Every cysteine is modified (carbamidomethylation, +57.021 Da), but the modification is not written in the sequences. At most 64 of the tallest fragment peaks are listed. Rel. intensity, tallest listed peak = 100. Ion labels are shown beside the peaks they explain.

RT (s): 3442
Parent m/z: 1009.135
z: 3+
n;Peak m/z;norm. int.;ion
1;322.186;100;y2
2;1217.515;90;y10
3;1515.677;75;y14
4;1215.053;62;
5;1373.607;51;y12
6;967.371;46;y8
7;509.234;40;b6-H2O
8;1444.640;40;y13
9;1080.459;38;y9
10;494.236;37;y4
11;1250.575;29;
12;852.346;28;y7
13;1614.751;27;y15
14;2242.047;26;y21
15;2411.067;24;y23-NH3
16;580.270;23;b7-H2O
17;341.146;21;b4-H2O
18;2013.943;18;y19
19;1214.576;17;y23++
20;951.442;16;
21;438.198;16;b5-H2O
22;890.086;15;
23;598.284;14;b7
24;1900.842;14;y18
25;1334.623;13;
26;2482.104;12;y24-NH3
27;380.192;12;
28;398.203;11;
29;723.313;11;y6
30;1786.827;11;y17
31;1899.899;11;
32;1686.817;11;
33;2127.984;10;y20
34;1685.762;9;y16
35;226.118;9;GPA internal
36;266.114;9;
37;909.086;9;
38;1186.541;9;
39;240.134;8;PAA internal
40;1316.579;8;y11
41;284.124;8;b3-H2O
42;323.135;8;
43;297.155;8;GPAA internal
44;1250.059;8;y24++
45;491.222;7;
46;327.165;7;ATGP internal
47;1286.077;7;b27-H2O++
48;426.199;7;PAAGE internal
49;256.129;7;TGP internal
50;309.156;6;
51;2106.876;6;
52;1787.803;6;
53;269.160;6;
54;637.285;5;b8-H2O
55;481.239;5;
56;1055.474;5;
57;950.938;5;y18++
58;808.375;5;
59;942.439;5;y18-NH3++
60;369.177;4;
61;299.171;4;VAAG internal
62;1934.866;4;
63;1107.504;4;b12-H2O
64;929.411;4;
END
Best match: EATGPAAGENNINTAVAAGVHIDENDGDFR, 99%
Modified residues: none; Monoisotopic mass: 3024.3809 Da; Share of listed intensity explained: 77%; Backbone bonds with an ion: 20 of 29; Protein: Pantetheine-phosphate adenylyltransferase family protein (SMACR_07437, A0A8S8ZP80); Residues: 346-375; Observed mass: 3024.383 Da; Stretches of unproven order: E1-A6, G8-E9, N25-D26, G27-D28, F29-R30

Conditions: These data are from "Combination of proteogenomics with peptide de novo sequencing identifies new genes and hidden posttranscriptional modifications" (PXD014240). Species sampled: Sordaria macrospora. Sample conditions: strain: R19027 (wild type); genotype: wild type; genome: PRJNA391581; material: mycelium; time: 7 days; medium: BMM liquid medium; method: trypsin digestion, pH 8. Enzyme used for proteolysis: trypsin.